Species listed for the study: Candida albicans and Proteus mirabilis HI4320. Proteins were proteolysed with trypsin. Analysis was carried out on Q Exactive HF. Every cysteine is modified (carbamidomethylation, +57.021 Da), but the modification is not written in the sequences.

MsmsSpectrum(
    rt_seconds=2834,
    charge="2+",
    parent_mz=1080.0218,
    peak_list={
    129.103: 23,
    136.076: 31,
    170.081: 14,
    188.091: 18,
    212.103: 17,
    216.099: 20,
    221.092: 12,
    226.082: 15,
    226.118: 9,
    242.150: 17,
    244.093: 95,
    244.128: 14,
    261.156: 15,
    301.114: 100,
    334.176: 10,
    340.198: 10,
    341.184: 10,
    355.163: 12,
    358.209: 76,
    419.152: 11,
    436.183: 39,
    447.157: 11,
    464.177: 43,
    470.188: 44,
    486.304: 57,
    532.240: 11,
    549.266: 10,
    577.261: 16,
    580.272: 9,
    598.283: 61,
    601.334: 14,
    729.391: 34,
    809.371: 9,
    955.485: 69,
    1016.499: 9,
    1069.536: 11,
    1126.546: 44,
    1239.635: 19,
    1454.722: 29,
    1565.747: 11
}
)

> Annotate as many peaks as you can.
* 261.156 = y2
* 358.209 = y3
* 486.304 = y4
* 601.334 = y5
* 729.391 = y7
* 955.485 = y9
* 1069.536 = y10
* 1126.546 = y11
* 1239.635 = y12
* 1454.722 = y14
* 244.093 = b2
* 301.114 = b3
* 464.177 = b4
* 577.261 = b5
* 129.103 = y1-H2O
* 244.128 = y2-NH3
* 340.198 = y3-H2O
* 341.184 = y3-NH3
* 1565.747 = y15-NH3
* 226.082 = b2-H2O
* 216.099 = a2
* 436.183 = a4
* 549.266 = a5
* 212.103 = internal NP
* 221.092 = internal GY
* 242.150 = internal LQ
* 334.176 = internal GYL
* 355.163 = internal PEGA
* 470.188 = internal PEGAD
* 598.283 = internal PEGADK
* 136.076 = Y immonium

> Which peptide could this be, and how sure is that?
NEGYLQSQLGNPEGADKPNK, high, 99%

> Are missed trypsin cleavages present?
Zero missed sites.

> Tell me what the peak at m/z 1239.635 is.
The ion at m/z 1239.635 is y12, corresponding to the last 12 residues (LGNPEGADKPNK), charge 1+.